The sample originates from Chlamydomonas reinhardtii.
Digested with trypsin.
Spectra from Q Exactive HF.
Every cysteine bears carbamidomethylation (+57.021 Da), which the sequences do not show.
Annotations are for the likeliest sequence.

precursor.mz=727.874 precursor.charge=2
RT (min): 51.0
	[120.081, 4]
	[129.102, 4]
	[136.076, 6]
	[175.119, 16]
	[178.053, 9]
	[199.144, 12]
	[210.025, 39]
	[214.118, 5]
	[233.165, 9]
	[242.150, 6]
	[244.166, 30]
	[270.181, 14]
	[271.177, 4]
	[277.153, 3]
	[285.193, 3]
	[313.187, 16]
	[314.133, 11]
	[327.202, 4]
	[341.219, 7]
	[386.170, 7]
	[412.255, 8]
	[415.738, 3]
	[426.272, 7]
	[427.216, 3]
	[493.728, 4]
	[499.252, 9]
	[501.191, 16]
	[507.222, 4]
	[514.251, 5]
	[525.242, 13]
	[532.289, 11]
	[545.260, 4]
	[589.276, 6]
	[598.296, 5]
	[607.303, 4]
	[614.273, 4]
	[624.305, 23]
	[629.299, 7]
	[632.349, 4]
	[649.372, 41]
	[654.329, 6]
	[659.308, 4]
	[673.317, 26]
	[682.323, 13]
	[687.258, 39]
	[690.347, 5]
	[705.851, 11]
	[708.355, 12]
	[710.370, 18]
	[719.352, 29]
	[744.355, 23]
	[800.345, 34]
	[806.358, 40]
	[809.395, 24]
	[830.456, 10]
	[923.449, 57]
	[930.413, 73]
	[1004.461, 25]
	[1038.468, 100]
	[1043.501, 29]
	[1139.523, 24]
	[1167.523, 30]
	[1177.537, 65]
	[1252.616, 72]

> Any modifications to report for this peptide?
The answer is no.

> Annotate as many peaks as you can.
* 244.17 = y2 +PK
* 545.26 = y5 +DAD
* 673.32 = y7 +GA
* 744.36 = y8 +A
* 930.41 = y10 +GE
* 1043.50 = y11 +L
* 199.14 = b2 +VV
* 270.18 = b3 +A
* 341.22 = b4 +A
* 412.26 = b5 +A
* 129.10 = y1-H2O
* 214.12 = int(AAA)
* 242.15 = int(VAA)
* 313.19 = int(VAAA)
* 327.20 = int(AAAL)

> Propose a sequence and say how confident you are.
VVAAALGEAGADADPK 90%
Probably co-isolated: FLRDNCPTYLR, 2+, precursor 727.86. Ions: y1 175.12, b4 532.29, y5 649.37, b6 806.36, y6 809.40, b8 1004.46, y8 1038.47, b9 1167.52